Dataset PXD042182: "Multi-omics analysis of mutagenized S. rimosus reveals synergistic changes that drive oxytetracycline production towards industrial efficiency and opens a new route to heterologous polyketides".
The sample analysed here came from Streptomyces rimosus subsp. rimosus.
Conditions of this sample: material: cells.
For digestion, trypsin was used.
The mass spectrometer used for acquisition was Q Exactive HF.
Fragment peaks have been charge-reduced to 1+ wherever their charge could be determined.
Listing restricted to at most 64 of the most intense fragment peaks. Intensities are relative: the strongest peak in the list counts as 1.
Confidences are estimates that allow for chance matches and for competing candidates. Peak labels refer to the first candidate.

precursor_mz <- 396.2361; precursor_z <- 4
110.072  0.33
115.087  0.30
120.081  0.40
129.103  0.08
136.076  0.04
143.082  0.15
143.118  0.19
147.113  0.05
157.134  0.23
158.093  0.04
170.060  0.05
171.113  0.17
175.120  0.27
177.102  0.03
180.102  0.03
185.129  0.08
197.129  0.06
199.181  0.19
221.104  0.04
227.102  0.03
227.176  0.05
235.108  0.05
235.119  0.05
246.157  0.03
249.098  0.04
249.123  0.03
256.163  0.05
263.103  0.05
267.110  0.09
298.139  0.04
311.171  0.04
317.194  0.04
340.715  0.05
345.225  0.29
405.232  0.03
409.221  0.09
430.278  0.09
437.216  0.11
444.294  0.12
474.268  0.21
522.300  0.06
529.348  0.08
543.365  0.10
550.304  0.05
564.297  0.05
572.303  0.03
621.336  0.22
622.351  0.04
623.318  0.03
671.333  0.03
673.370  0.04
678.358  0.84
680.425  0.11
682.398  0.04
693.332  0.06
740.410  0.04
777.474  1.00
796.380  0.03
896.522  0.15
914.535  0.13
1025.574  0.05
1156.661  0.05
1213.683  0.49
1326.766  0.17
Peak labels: 175.120 y1 | 345.225 y3 | 444.294 y4 | 543.365 y5 | 680.425 y6 | 340.715 y6²⁺ | 777.474 y7 | 914.535 y8 | 1156.661 y10 | 1213.683 y11 | 405.232 y11³⁺ | 1326.766 y12 | 143.082 b2 | 256.163 b3 | 158.093 y1-NH3 | 1025.574 y9-H2O | 115.087 a2 | 143.118 LG-CO internal | 157.134 AL-CO internal | 171.113 LG internal | 185.129 AL internal | 199.181 LL-CO internal | 227.176 LL internal | 235.119 HP internal | 249.098 EH-H2O internal | 267.110 EH internal | 437.216 GLEH internal | 110.072 imm. H
Best match: AALLGLEHPHVVAVR
Estimated probability: 0.99
Elemental formula: C72H120N22O18; Calculated monoisotopic mass: 1580.9151 Da; Precursor error: +0.1 ppm; Share of listed intensity explained: 60%; Backbone bonds with an ion: 11 of 14; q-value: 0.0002; Observed mass: 1580.915 Da; Stretches of unproven order: L6-E7, A13-V14